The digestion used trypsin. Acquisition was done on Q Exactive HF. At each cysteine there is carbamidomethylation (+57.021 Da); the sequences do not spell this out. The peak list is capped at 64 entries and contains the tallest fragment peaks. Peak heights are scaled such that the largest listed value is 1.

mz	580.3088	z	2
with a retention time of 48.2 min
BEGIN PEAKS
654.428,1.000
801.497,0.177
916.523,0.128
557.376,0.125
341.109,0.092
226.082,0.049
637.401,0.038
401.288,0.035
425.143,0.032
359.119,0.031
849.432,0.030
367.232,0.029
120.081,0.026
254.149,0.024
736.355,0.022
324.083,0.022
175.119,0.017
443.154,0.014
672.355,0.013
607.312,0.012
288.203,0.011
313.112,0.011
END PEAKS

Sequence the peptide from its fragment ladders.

The precursor is at m/z 580.3088, its charge is 2+, and its neutral mass is 1158.603 Da.

y ladder from the C-terminus, baseline water + proton = 19.018:
y1 175.119: +156.101 = R
y2 288.203: +113.084 = L/I
y3 401.288: +113.085 = L/I
y? 557.376: +156.088 = maybe R, or G + V; order not shown
y? 654.428: +97.052 = P
y? 801.497: +147.069 = F
y? 916.523: +115.026 = D
Step from the final y ion to the whole peptide (MH+): 243.09 = maybe D + Q, or E + N, or G + W; order not shown

These singly charged ions give only part of the sequence: (243.09 Da)DFP(156.088 Da)LLR. Leu and Ile weigh the same, so both are written L.

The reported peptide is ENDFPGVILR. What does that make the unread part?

EN accounts for the 243.09 gap (calc. 243.086).
GV accounts for the 156.088 gap (calc. 156.090).
Total: 1158.603 Da calculated, 1158.603 Da from the precursor.

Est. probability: 99%
Marked peaks: 120.081 F immonium, 175.119 y1+, 226.082 b2-H2O+, 254.149 internal PGV, 288.203 y2+, 341.109 b3-H2O+, 359.119 b3+, 367.232 internal PGVI, 401.288 y3+, 557.376 y5+, 637.401 y6-NH3+, 654.428 y6+, 801.497 y7+, 916.523 y8+